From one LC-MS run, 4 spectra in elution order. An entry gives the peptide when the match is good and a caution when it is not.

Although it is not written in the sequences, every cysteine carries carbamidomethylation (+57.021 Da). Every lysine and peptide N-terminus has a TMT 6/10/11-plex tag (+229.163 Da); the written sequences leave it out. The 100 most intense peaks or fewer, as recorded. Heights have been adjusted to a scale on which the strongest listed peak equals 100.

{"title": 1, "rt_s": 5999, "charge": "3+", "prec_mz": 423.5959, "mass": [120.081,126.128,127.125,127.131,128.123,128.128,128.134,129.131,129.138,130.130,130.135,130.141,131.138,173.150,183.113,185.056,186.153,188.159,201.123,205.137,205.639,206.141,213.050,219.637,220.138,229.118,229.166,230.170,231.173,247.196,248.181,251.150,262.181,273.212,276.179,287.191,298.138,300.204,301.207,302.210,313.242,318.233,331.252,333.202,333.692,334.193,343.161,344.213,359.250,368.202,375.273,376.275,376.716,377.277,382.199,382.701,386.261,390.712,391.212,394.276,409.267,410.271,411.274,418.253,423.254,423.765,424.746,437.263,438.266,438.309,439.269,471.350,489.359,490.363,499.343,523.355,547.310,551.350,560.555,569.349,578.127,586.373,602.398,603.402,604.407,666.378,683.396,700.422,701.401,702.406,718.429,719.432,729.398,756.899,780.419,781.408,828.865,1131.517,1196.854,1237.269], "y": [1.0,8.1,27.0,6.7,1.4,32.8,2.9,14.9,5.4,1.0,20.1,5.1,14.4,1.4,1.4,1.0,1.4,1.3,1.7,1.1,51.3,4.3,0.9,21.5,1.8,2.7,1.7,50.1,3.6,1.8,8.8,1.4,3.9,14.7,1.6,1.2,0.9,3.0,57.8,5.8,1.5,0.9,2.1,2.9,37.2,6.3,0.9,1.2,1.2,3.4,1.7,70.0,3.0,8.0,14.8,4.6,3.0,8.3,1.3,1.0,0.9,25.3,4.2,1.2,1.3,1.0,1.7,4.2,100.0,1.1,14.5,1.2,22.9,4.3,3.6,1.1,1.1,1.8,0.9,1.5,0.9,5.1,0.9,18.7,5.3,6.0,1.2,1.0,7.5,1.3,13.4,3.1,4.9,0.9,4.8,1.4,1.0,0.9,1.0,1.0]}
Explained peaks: 376.28 is y(1) +K, 489.36 is y(2) +L, 718.43 is y(4) +ND, 301.21 is b(1) +A, 438.27 is b(2) +H, 219.64 is b(2)++, 551.35 is b(3) +I, 276.18 is b(3)++, 333.20 is b(4)++ +N, 780.42 is b(5) +D, 390.71 is b(5)++, 359.25 is y(1)-NH3, 471.35 is y(2)-H2O, 586.37 is y(3)-H2O, 700.42 is y(4)-H2O, 701.40 is y(4)-NH3, 382.20 is b(5)-NH3++, 273.21 is a(1), 410.27 is a(2), 523.36 is a(3), 201.12 is int. DL-CO, 229.12 is int. DL, 251.15 is int. HI, 343.16 is int. IND, 230.17 is whole tag, 126.13 is reporter, 127.13 is reporter, 127.13 is reporter, 128.12 is reporter, 128.13 is reporter, 128.13 is reporter, 129.13 is reporter, 129.14 is reporter, 130.13 is reporter, 130.14 is reporter, 130.14 is reporter, 131.14 is reporter, 220.14 is b(2)++ isotope, 231.17 is whole tag isotope, 302.21 is b(1) isotope, 377.28 is y(1) isotope, 382.70 is b(5)-NH3++ isotope, 391.21 is b(5)++ isotope, 411.27 is a(2) isotope, 439.27 is b(2) isotope, 490.36 is y(2) isotope, 702.41 is y(4)-NH3 isotope, 719.43 is y(4) isotope
Assignment: AHINDLK [75%]
Precursor neutral mass: 1267.766 Da

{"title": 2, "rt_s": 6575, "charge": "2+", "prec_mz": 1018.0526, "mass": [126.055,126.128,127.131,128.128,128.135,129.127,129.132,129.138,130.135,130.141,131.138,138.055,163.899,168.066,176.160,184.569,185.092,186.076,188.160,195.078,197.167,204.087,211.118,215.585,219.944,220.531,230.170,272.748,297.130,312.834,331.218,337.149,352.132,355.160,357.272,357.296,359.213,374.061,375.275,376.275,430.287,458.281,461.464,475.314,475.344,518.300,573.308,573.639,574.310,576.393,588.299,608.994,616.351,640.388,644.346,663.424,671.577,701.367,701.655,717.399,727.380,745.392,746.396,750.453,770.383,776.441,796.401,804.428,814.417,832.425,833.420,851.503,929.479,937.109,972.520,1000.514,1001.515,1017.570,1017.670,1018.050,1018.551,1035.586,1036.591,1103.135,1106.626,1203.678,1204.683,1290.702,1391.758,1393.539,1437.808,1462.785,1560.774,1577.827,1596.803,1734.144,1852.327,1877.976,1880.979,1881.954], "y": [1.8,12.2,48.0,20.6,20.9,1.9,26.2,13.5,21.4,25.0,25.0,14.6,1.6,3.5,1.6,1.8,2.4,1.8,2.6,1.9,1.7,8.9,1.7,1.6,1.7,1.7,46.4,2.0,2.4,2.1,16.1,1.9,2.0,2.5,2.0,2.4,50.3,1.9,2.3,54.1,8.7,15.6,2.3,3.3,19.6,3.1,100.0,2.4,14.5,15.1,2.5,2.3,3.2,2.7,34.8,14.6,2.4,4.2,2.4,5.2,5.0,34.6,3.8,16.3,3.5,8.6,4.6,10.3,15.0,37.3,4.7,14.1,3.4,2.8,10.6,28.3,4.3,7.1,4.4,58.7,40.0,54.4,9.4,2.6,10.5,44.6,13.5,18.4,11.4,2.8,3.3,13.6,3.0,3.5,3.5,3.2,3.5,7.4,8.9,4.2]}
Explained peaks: 376.28 is y(1) +K, 475.34 is y(2) +V, 576.39 is y(3) +T, 663.42 is y(4) +S, 750.45 is y(5) +S, 851.50 is y(6) +T, 1035.59 is y(8) +PS, 518.30 is y(8)++, 1106.63 is y(9) +A, 1203.68 is y(10) +P, 1290.70 is y(11) +S, 1391.76 is y(12) +T, 1462.79 is y(13) +A, 1577.83 is y(14) +D, 359.21 is b(1) +E, 458.28 is b(2) +V, 573.31 is b(3) +D, 644.35 is b(4) +A, 745.39 is b(5) +T, 832.43 is b(6) +S, 929.48 is b(7) +P, 1000.51 is b(8) +A, 727.38 is b(5)-H2O, 814.42 is b(6)-H2O, 331.22 is a(1), 430.29 is a(2), 616.35 is a(4), 717.40 is a(5), 804.43 is a(6), 972.52 is a(8), 1018.05 is precursor++, 185.09 is int. SP, 230.17 is whole tag, 126.13 is reporter, 127.13 is reporter, 128.13 is reporter, 128.14 is reporter, 129.13 is reporter, 129.13 is reporter, 129.14 is reporter, 130.14 is reporter, 130.14 is reporter, 131.14 is reporter, 574.31 is b(3) isotope, 746.40 is b(5) isotope, 1001.52 is b(8) isotope, 1018.55 is precursor++ isotope, 1036.59 is y(8) isotope, 1204.68 is y(10) isotope
Assignment: EVDATSPAPSTSSTVK [99%]
Modified residues: only the fixed ones
Calculated monoisotopic mass: 2034.0887 Da
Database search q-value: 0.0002
Precursor neutral mass: 2034.091 Da

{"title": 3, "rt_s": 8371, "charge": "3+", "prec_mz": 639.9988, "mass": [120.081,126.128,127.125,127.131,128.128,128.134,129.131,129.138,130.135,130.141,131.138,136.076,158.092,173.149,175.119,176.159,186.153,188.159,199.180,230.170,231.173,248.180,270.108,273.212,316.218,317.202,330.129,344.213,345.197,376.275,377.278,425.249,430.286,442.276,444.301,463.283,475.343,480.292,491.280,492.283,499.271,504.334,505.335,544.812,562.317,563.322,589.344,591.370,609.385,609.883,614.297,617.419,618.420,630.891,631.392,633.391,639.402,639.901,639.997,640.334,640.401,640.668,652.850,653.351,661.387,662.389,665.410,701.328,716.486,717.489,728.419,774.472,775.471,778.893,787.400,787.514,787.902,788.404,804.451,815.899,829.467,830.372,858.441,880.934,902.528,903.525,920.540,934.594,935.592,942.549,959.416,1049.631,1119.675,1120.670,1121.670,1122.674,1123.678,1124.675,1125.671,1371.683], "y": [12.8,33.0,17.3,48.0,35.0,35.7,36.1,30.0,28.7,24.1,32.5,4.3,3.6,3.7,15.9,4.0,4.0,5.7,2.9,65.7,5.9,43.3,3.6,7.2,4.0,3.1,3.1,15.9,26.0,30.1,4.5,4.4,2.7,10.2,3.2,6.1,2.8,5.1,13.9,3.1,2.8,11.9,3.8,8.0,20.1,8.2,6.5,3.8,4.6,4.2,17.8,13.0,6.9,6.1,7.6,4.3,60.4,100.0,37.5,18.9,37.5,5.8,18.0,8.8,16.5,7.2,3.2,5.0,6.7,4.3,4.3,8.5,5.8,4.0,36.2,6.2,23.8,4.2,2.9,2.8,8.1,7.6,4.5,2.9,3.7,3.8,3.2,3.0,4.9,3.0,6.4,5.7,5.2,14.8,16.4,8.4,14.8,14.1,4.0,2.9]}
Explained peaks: 175.12 is y(1) +R, 442.28 is y(4) +PGL, 589.34 is y(5) +F, 480.29 is y(8)++ +LTR, 544.81 is y(9)++ +E, 652.85 is y(11)++ +SE, 345.20 is b(1) +D, 499.27 is b(3) +PG, 614.30 is b(4) +D, 701.33 is b(5) +S, 830.37 is b(6) +E, 959.42 is b(7) +E, 815.90 is b(13)++, 158.09 is y(1)-NH3, 425.25 is y(4)-NH3, 728.42 is y(6)-NH3, 829.47 is y(7)-NH3, 942.55 is y(8)-NH3, 778.89 is y(14)-NH3++, 317.20 is a(1), 640.00 is precursor+++, 270.11 is int. PGD, 120.08 is imm. F, 230.17 is whole tag, 126.13 is reporter, 127.13 is reporter, 127.13 is reporter, 128.13 is reporter, 128.13 is reporter, 129.13 is reporter, 129.14 is reporter, 130.14 is reporter, 130.14 is reporter, 131.14 is reporter, 231.17 is whole tag isotope, 640.33 is precursor+++ isotope, 640.67 is precursor+++ 2nd isotope, 653.35 is y(11)++ isotope
Assignment: DPGDSEELTRFPGLR [99%]
Modified residues: only the fixed ones
Calculated monoisotopic mass: 1916.9795 Da
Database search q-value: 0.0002
Precursor neutral mass: 1916.975 Da
Probably co-isolated: NFAVLQK, charge 2, m/z 639.40; its peaks: 376.28 is y(1), 491.28 is b(2), 504.33 is y(2), 562.32 is b(3), 617.42 is y(3), 661.39 is b(4), 716.49 is y(4), 774.47 is b(5), 902.53 is b(6), 934.59 is y(6)

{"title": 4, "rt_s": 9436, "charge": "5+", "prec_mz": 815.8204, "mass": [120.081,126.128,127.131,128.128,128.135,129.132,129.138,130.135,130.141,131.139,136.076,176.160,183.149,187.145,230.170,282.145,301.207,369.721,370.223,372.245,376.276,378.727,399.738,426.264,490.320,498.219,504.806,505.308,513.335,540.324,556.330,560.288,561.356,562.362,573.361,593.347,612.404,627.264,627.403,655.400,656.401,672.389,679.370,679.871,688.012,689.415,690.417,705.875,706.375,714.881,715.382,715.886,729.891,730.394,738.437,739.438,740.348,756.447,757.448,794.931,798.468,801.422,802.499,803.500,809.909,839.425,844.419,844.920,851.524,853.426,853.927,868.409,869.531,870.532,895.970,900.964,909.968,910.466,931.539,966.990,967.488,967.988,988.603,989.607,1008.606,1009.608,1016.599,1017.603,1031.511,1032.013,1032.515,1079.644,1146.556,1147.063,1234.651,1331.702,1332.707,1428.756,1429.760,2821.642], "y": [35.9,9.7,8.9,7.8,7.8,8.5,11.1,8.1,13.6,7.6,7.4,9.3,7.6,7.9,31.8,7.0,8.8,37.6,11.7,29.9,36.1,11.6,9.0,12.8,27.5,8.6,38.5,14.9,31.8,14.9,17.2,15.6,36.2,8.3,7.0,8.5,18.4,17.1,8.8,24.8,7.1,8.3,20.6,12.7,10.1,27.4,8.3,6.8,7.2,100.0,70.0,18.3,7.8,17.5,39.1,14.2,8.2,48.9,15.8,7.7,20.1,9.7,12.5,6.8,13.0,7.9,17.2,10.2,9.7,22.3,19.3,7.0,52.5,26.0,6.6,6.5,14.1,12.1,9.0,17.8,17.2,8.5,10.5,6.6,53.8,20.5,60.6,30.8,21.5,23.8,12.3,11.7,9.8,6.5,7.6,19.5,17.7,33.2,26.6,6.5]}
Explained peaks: 376.28 is y(1) +K, 513.34 is y(2) +H, 612.40 is y(3) +V, 798.47 is y(5) +GE, 399.74 is y(5)++, 1008.61 is y(7) +PI, 504.81 is y(7)++, 1079.64 is y(8) +A, 540.32 is y(8)++, 794.93 is y(13)++, 573.36 is b(3)-CH4SO, 120.08 is imm. F, 136.08 is imm. Y, 230.17 is whole tag, 126.13 is reporter, 127.13 is reporter, 128.13 is reporter, 128.14 is reporter, 129.13 is reporter, 129.14 is reporter, 130.14 is reporter, 130.14 is reporter, 131.14 is reporter, 505.31 is y(7)++ isotope, 1009.61 is y(7) isotope
Assignment: M[Oxidation]FILDRVEGDTCSLNEFTITGSTYAPIGEVHK [90%]
Modified residues: oxidation on M1
Calculated monoisotopic mass: 4074.0484 Da
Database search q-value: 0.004
Precursor neutral mass: 4074.066 Da
Probably co-isolated: AAPSVTLFPPSSEELQANK, charge 3, m/z 815.45; its peaks: 372.25 is b(2), 490.32 is y(2), 556.33 is b(4), 561.36 is y(3), 655.40 is b(5), 689.42 is y(4), 756.45 is b(6), 802.50 is y(5), 869.53 is b(7), 931.54 is y(6), 1016.60 is b(8), 1234.65 is y(9), 1331.70 is y(10), 1428.76 is y(11)

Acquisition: The sample originates from Homo sapiens. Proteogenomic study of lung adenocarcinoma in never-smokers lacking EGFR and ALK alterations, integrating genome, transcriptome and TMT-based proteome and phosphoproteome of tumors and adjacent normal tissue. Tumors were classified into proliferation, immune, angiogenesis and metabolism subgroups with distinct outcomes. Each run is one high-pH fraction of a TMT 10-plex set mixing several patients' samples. The sample: material: lung tissue; clinical group: never-smoker lung adenocarcinoma without EGFR or ALK alteration; extract: tryptic peptides, high-pH reversed-phase fraction, global proteome; fraction: 24. Enzymatic digestion was performed using trypsin. Data were collected with HCD fragmentation on Q Exactive.